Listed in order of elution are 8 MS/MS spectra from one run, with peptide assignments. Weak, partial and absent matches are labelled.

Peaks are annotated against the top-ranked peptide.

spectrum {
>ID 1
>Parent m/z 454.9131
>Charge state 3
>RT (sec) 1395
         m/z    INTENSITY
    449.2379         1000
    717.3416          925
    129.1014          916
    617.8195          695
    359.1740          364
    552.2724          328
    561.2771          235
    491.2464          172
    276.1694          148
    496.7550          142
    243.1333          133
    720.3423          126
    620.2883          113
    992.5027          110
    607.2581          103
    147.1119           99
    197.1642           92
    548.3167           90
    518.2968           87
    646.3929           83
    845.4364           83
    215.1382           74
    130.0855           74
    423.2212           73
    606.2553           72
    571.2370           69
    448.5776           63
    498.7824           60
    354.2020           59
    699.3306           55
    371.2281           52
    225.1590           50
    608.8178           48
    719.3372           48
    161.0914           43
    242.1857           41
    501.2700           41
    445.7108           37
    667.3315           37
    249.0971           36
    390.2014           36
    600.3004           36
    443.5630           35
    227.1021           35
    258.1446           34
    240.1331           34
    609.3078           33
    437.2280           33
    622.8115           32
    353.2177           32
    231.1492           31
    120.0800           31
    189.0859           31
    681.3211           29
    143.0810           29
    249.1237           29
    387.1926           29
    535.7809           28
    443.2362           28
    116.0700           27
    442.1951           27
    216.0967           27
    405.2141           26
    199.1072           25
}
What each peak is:
m/z 120.08: F immonium
m/z 129.10: y1-H2O
m/z 130.09: y1-NH3
m/z 147.11: y1
m/z 199.11: internal-PE-CO
m/z 215.14: internal-LE-CO
m/z 216.10: internal-SQ
m/z 225.16: b2-NH3
m/z 227.10: internal-PE
m/z 242.19: b2
m/z 243.13: internal-LE
m/z 258.14: y2-H2O
m/z 276.17: internal-FK
m/z 353.22: b3-H2O
m/z 354.20: b3-NH3
m/z 359.17: y6²⁺
m/z 371.23: b3
m/z 390.20: internal-LEF
m/z 405.21: internal-EFK
m/z 423.22: y7²⁺
m/z 442.20: internal-PESQ
m/z 449.24: precursor-NH3³⁺
m/z 491.25: y4
m/z 496.76: y8²⁺
m/z 501.27: b4-NH3
m/z 518.30: b4
m/z 535.78: b9-NH3²⁺
m/z 552.27: y9-H2O²⁺
m/z 561.28: y9²⁺
m/z 571.24: internal-PESQE
m/z 600.30: b10-NH3²⁺
m/z 608.82: b10²⁺
m/z 609.31: y10-NH3²⁺
m/z 617.82: y10²⁺
m/z 620.29: y5
m/z 646.39: b5
m/z 699.33: y6-H2O
m/z 717.34: y6
m/z 845.44: y7
m/z 992.50: y8
Proposed peptides:
  KLEFKPESQEK, probability 0.99
Precursor mass error: -1.2 ppm
Order not shown by the fragments: S8-E10

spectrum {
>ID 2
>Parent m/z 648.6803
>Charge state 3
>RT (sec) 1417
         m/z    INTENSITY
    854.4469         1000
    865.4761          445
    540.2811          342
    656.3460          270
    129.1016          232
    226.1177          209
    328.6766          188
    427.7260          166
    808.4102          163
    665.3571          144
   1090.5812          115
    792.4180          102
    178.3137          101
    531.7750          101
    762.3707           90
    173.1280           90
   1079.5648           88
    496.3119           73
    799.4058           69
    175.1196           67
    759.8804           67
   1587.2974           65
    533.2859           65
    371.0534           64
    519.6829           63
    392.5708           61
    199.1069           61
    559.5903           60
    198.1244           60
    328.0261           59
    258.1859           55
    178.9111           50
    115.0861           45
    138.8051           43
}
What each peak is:
m/z 173.13: a2
m/z 175.12: y1
m/z 198.12: internal-PQ-CO
m/z 199.11: internal-PT
m/z 226.12: internal-PQ
m/z 328.68: y5²⁺
m/z 427.73: y7²⁺
m/z 531.78: y9-NH3²⁺
m/z 540.28: y9²⁺
m/z 656.35: y5
m/z 759.88: y14²⁺
m/z 799.41: y15-H2O²⁺
m/z 808.41: y15²⁺
m/z 854.45: y7
m/z 865.48: b9
m/z 1079.56: y9
m/z 1090.58: b11
Proposed peptides:
  TVKPPPSSAPQPTPQQQR, probability 0.90
Precursor mass error: -1.7 ppm
Order not shown by the fragments: T1-K3, P5-A9, P10-Q11, P12-T13, P14-Q17

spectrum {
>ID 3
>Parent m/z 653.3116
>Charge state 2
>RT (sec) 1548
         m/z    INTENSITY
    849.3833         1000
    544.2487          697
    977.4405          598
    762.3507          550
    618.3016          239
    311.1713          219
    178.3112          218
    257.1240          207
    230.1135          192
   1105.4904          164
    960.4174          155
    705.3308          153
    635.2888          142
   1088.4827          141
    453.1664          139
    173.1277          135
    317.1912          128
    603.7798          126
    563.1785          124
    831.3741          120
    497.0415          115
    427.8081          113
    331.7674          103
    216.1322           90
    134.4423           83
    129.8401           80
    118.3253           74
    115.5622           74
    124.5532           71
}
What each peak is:
m/z 173.13: a2
m/z 230.11: internal-TQ
m/z 257.12: internal-QQ
m/z 311.17: b3-H2O
m/z 317.19: y3
m/z 544.25: y10-H2O²⁺
m/z 603.78: y11²⁺
m/z 618.30: y5
m/z 705.33: y6
m/z 762.35: y7
m/z 831.37: y8-H2O
m/z 849.38: y8
m/z 960.42: y9-NH3
m/z 977.44: y9
m/z 1088.48: y10-NH3
m/z 1105.49: y10
Proposed peptides:
  VTQQSGSWDAAR, probability 0.99
Precursor mass error: -1.7 ppm
Order not shown by the fragments: W8-D9, A10-R12

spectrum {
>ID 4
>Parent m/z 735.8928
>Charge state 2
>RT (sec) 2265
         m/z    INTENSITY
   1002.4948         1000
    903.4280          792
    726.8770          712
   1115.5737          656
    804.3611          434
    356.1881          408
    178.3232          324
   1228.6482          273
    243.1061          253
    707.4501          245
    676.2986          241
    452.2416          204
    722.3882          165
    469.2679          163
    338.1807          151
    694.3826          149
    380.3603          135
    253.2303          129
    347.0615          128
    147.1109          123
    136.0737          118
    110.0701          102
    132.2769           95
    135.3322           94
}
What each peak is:
m/z 110.07: H immonium
m/z 136.07: Y immonium
m/z 243.11: b2
m/z 338.18: b3-H2O
m/z 356.19: b3
m/z 452.24: b4-NH3
m/z 469.27: b4
m/z 676.30: y6
m/z 726.88: precursor-H2O²⁺
m/z 804.36: y7
m/z 903.43: y8
m/z 1002.49: y9
m/z 1115.57: y10
m/z 1228.65: y11
Proposed peptides:
  QNIIVVQGSYHGR, probability 0.90
Precursor mass error: -1.9 ppm
Order not shown by the fragments: Q1-N2, G8-R13

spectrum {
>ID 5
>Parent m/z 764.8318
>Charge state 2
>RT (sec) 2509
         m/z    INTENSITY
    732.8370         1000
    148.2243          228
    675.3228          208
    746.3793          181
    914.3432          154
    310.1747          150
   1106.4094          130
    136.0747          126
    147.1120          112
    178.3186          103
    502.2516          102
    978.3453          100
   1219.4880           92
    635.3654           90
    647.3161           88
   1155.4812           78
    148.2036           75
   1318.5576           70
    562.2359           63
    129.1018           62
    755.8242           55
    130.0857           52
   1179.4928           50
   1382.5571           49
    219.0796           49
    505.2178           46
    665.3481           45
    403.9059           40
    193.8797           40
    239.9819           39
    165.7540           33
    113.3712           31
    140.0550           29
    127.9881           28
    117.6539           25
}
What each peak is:
m/z 129.10: y1-H2O
m/z 130.09: y1-NH3
m/z 136.07: Y immonium
m/z 147.11: y1
m/z 310.17: y2
m/z 732.84: precursor-CH4SO²⁺
m/z 755.82: precursor-H2O²⁺
m/z 914.34: b7-CH4SO
m/z 978.35: b7
m/z 1106.41: b8
m/z 1219.49: b9
m/z 1318.56: b10-CH4SO
m/z 1382.56: b10
Proposed peptides:
  RMEM(ox)AC(nem)DQLYK, probability 0.55
  RM(ox)EMAC(nem)DQLYK, probability 0.35
The doubt is over which residue is modified.

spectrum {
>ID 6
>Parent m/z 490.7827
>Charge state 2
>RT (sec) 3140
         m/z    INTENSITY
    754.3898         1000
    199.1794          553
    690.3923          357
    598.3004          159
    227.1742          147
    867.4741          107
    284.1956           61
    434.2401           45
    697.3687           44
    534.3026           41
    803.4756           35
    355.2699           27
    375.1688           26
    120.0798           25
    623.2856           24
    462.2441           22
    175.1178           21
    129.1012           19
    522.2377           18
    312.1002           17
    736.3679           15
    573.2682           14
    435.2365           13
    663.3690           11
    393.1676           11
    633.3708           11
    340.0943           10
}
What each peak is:
m/z 175.12: y1
m/z 199.18: a2
m/z 227.17: b2
m/z 284.20: b3
m/z 434.24: y7²⁺
m/z 435.24: y3
m/z 534.30: y4-CH4SO
m/z 598.30: y4
m/z 633.37: y5-CH4SO
m/z 690.39: y6-CH4SO
m/z 697.37: y5
m/z 754.39: y6
m/z 803.48: y7-CH4SO
m/z 867.47: y7
Proposed peptides:
  IIGVYM(ox)IR, probability 0.99
Precursor mass error: -1.7 ppm
Order not shown by the fragments: M6-I7

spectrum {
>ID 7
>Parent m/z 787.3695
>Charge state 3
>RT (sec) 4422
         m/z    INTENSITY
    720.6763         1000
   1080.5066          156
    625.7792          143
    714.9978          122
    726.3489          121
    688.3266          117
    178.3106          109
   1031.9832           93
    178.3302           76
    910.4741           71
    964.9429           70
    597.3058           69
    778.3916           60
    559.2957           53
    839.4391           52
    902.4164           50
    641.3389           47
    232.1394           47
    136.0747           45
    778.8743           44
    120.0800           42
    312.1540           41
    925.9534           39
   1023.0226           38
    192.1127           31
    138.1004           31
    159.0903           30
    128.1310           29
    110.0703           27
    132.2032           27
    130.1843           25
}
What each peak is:
m/z 110.07: H immonium
m/z 120.08: F immonium
m/z 136.07: Y immonium
m/z 232.14: y2
m/z 312.15: internal-PDV
m/z 597.31: y5
m/z 688.33: y18³⁺
m/z 720.68: y19³⁺
m/z 726.35: y6
m/z 839.44: y7
m/z 910.47: y8
m/z 925.95: y16²⁺
m/z 1031.98: y18²⁺
m/z 1080.51: y19²⁺
Proposed peptides:
  AEPPDVNMFTYNAAIELHDGR, probability 0.90
Precursor mass error: -1.5 ppm
Order not shown by the fragments: A1-E2, P4-D5, V6-A13, L17-D19, G20-R21

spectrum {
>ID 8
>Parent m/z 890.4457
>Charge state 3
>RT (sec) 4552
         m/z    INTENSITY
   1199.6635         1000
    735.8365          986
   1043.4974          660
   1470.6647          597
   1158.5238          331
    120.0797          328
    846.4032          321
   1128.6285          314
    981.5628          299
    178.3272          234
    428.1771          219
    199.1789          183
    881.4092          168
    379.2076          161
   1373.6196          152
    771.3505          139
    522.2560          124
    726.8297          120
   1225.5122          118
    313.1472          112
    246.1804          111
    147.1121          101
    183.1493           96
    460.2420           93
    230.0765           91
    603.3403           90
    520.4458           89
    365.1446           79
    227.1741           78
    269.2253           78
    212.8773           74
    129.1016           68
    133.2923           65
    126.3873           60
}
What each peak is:
m/z 120.08: F immonium
m/z 129.10: y1-H2O
m/z 147.11: y1
m/z 199.18: internal-IL-CO
m/z 227.17: internal-IL
m/z 246.18: y2
m/z 313.15: internal-PSQ
m/z 428.18: internal-PSQD
m/z 522.26: y10²⁺
m/z 726.83: y14-H2O²⁺
m/z 735.84: y14²⁺
m/z 771.35: y15²⁺
m/z 981.56: b9
m/z 1043.50: y10
m/z 1128.63: b10
m/z 1158.52: y11
m/z 1199.66: b11
m/z 1373.62: y13
m/z 1470.66: y14
Proposed peptides:
  KPIEAILSEFAPSQDPNEEAAADVK, probability 0.90
Precursor mass error: -3.0 ppm
Order not shown by the fragments: K1-E9, S13-Q14, P16-D23

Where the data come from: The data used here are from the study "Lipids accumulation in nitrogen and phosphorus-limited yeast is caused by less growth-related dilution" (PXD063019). The study's record names Yarrowia lipolytica and Rhodotorula toruloides. Conditions of this sample: strain: IFO0880; material: cells; method: label-free data-dependent acquisition, Orbitrap Fusion Lumos. Proteolytic enzyme: trypsin. Tandem mass spectra were obtained by HCD.